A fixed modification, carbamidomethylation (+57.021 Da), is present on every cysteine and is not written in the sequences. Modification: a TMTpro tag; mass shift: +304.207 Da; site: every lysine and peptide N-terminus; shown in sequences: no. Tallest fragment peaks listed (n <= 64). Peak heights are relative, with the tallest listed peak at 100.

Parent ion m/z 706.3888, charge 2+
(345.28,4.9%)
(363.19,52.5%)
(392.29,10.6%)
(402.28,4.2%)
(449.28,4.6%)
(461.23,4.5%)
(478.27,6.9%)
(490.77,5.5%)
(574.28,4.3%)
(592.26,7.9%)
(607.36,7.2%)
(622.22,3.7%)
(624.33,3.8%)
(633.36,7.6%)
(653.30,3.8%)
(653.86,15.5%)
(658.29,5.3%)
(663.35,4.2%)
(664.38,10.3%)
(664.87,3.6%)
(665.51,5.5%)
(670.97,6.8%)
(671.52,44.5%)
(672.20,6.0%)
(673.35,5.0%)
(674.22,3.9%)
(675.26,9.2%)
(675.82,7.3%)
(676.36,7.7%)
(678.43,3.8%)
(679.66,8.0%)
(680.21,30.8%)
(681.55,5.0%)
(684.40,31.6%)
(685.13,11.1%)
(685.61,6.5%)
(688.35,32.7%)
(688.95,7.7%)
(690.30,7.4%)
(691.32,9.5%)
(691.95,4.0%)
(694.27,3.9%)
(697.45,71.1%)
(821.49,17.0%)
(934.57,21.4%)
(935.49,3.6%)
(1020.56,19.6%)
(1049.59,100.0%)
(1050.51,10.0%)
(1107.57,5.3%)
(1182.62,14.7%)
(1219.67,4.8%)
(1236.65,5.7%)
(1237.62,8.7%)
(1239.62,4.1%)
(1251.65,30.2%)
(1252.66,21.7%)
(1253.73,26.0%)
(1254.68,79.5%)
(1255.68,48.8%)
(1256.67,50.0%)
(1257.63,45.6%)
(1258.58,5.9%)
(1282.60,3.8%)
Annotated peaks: 363.19: y(3); 1020.56: y(10); 392.29: b(1); 449.28: b(2); 607.36: b(4); 821.49: b(6); 934.57: b(7); 1049.59: b(8); 1237.62: b(10); 345.28: y(3)-H2O; 461.23: y(4)-NH3; 574.28: y(5)-NH3; 690.30: b(5)-H2O; 1219.67: b(10)-H2O; 697.45: p-H2O++; 935.49: b(7) isotope; 1050.51: b(8) isotope
Possible sequences: {"SGGTTLIDTSR": 0.99}
Mods: only the fixed ones | Share of listed intensity explained: 34% | Cleavages seen: 7 of 10 | Protein: Tat pathway signal sequence domain protein (KY5_7976c, A0A291QNA8) | Position in protein: 212-222 | Precursor neutral mass: 1410.763 Da | Order not fixed by the main ion series: G3-T4, T5-L6, T9-S10

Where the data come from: Species of origin: Streptomyces formicae. The sample: material: whole-cell biomass; medium: SFM agar; time: 5 days growth. Cleavage enzyme: trypsin. Data were collected with CID fragmentation on Orbitrap Eclipse. Fragment m/z values are accurate only to about 0.5.